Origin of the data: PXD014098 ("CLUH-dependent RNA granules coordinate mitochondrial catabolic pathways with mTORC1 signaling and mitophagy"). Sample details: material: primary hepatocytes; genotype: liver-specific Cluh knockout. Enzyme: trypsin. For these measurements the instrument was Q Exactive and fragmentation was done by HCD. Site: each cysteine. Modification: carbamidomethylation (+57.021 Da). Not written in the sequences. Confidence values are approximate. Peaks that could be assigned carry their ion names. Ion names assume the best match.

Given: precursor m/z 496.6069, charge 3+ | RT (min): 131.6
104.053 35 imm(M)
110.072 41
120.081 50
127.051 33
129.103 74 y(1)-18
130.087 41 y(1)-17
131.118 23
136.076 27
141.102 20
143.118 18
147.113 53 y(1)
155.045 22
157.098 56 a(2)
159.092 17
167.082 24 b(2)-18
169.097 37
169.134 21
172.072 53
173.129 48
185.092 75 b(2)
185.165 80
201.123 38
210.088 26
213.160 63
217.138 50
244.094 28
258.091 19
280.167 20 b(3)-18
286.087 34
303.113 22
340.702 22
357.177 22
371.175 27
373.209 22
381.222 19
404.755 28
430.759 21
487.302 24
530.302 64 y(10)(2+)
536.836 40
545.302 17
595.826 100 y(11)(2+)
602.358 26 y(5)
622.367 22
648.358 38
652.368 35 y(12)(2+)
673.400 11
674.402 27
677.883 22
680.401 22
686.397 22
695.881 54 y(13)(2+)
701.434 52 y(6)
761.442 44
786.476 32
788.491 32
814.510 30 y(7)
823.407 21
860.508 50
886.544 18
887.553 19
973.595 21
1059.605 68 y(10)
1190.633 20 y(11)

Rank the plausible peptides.
PSIMGGMIVRIGEK, 0.99

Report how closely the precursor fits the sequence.
Since the calculated m/z is 496.6073, the error works out to -0.8 ppm.

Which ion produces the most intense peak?
The ion y(11)(2+) gives the peak at m/z 595.826; it corresponds to the last 11 residues (MGGMIVRIGEK), charge 2+.

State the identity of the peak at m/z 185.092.
The ion b(2) gives the peak at m/z 185.092; it corresponds to the first 2 residues (PS), charge 1+.

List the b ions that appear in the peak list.
b2.